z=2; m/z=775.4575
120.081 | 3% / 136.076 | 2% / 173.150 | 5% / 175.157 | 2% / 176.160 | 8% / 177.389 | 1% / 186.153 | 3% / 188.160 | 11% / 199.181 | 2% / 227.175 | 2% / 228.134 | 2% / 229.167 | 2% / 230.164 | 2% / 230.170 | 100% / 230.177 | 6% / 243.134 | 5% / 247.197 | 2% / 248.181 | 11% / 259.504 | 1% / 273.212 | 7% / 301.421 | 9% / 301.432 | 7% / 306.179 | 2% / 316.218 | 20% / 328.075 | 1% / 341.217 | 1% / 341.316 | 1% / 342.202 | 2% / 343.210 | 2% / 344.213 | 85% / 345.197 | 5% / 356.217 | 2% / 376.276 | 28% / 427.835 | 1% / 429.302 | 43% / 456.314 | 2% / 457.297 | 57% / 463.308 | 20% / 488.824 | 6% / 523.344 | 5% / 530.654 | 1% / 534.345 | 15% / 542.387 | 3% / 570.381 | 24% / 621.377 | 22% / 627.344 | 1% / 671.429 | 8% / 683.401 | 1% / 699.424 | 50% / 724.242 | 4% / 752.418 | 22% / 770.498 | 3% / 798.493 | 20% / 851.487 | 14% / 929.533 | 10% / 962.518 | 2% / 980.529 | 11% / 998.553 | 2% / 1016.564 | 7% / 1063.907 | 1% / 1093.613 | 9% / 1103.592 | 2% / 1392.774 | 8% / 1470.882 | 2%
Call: (+229.16)-NIIEVMSASK(+229.16)
Estimated probability: 0.99
PTMs: a TMT 6/10/11-plex tag on the N-terminus and a TMT 6/10/11-plex tag on K10
Formula: C62[13C]8H122N14[15N]2O20S
Monoisotopic mass: 1548.8951 Da
Source protein: AP-3 complex subunit delta-1 (Ap3d1, O54774)
Protein positions: 78-87
Protein's organism: Mus musculus
Neutral mass: 1548.900 Da
Cleavage: one end was not made by the enzyme
Order not shown by the fragments: none
Labelled peaks:
120.081 | 3% "?" / 136.076 | 2% "?" / 173.150 | 5% "?" / 175.157 | 2% "?" / 176.160 | 8% "?" / 177.389 | 1% "?" / 186.153 | 3% "?" / 188.160 | 11% "?" / 199.181 | 2% "int II-CO" / 227.175 | 2% "int II" / 228.134 | 2% "?" / 229.167 | 2% "?" / 230.164 | 2% "?" / 230.170 | 100% "tag ion" / 230.177 | 6% "?" / 243.134 | 5% "int IE" / 247.197 | 2% "?" / 248.181 | 11% "?" / 259.504 | 1% "?" / 273.212 | 7% "?" / 301.421 | 9% "?" / 301.432 | 7% "?" / 306.179 | 2% "?" / 316.218 | 20% "a1" / 328.075 | 1% "?" / 341.217 | 1% "?" / 341.316 | 1% "?" / 342.202 | 2% "int IEV" / 343.210 | 2% "?" / 344.213 | 85% "b1" / 345.197 | 5% "?" / 356.217 | 2% "int IIE" / 376.276 | 28% "y1" / 427.835 | 1% "?" / 429.302 | 43% "a2" / 456.314 | 2% "?" / 457.297 | 57% "b2" / 463.308 | 20% "y2" / 488.824 | 6% "?" / 523.344 | 5% "?" / 530.654 | 1% "?" / 534.345 | 15% "y3" / 542.387 | 3% "a3" / 570.381 | 24% "b3" / 621.377 | 22% "y4" / 627.344 | 1% "?" / 671.429 | 8% "a4" / 683.401 | 1% "?" / 699.424 | 50% "b4" / 724.242 | 4% "?" / 752.418 | 22% "y5" / 770.498 | 3% "a5" / 798.493 | 20% "b5" / 851.487 | 14% "y6" / 929.533 | 10% "b6" / 962.518 | 2% "y7-H2O" / 980.529 | 11% "y7" / 998.553 | 2% "b7-H2O" / 1016.564 | 7% "b7" / 1063.907 | 1% "?" / 1093.613 | 9% "y8" / 1103.592 | 2% "?" / 1392.774 | 8% "?" / 1470.882 | 2% "?"

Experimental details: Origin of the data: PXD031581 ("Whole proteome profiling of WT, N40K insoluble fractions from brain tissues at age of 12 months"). The specimen is from Mus musculus. Recorded for this sample: run type: fraction series; material: hippocampus; time: 12 months of age; extract: RIPA-insoluble fraction (8 M urea, 2% SDS); tmt mix: wild type and N40K transgenic; fraction: 32. Protease used: trypsin. Run on Q Exactive HF, fragmented with HCD.